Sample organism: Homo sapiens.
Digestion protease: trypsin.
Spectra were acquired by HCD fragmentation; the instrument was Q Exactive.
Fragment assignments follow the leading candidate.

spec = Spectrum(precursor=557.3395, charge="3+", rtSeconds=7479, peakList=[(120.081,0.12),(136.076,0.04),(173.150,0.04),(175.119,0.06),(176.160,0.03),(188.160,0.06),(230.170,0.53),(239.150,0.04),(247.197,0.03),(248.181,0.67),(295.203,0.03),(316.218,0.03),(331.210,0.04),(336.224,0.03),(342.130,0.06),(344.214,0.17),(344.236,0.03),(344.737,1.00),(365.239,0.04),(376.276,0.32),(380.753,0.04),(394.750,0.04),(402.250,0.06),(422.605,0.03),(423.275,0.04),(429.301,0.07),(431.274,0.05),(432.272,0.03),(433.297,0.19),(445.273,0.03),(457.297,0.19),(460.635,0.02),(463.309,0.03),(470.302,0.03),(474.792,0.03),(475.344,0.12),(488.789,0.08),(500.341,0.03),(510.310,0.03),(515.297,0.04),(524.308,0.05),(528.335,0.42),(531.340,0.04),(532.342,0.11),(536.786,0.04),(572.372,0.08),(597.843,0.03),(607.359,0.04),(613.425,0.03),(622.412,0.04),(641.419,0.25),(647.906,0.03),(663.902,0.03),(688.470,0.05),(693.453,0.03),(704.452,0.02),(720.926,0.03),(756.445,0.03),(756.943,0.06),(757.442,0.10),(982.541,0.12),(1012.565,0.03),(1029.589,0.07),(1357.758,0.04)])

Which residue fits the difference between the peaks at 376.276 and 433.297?
A difference of 57.021 is observed; it matches glycine (G), residue mass 57.021.

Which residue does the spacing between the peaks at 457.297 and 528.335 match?
The gap is 71.038, which matches alanine (A), residue mass 71.037.

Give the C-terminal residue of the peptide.
K (lysine).

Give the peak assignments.
| m/z | ion |
|---|---|
| 230.170 | cleaved tag |
| 295.203 | y3++ |
| 316.218 | a1 |
| 336.224 | y4-NH3++ |
| 342.130 | int PED |
| 344.214 | b1 |
| 344.737 | y4++ |
| 376.276 | y1 |
| 402.250 | y5++ |
| 429.301 | a2 |
| 433.297 | y2 |
| 457.297 | b2 |
| 500.341 | a3 |
| 515.297 | y7++ |
| 528.335 | b3 |
| 572.372 | y3-NH3 |
| 607.359 | y9++ |
| 613.425 | a4 |
| 641.419 | b4 |
| 663.902 | y10++ |
| 688.470 | y4 |
| 982.541 | b7 |
| 1012.565 | y7-NH3 |
| 1029.589 | y7 |

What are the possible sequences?
(+229.16)-NLALPEDVRGK(+229.16), probability 0.99

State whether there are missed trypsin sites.
The number of missed sites is 1: after R9.

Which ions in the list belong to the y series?
y1, y2, y3, y4, y5, y7, y9 and y10.

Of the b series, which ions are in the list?
b1, b2, b3, b4 and b7.